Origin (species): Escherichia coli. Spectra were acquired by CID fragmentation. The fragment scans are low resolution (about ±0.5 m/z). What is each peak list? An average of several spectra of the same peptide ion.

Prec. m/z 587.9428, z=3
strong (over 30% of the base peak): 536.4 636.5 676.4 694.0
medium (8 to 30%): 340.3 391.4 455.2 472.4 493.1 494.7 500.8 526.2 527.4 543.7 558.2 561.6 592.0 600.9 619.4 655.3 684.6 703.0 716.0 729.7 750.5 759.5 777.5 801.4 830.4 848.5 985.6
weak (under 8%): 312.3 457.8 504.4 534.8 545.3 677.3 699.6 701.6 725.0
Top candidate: EDIDAEQLATGDLSER
Confidence: high, 99%
Modified residues: none | Chemical formula: C71H116N20O32 | Protein match: Transcriptional regulator MraZ (mraZ, P22186) | Position in protein: 131-146 | Residues the ladder does not order: E1-I3, D4-E6, S14-R16
Interpreted peaks:
b3-18 340.3
y3 391.4
b4-18 455.2
b8(2+) 457.8
y9-18(2+) 472.4
y4 504.4
b5-18 526.2
b10-18(2+) 534.8
y10-18(2+) 536.4
b10(2+) 543.7
y10(2+) 545.3
y11-18(2+) 600.9
y5 619.4
y12-18(2+) 636.5
b6-18 655.3
y6 676.4
y6 M+1 677.3
y13-18(2+) 694.0
y13(2+) 703.0
y14-18(2+) 750.5
y14(2+) or y7-18 759.5
y7 777.5
b7 801.4
y8 848.5
b9 985.6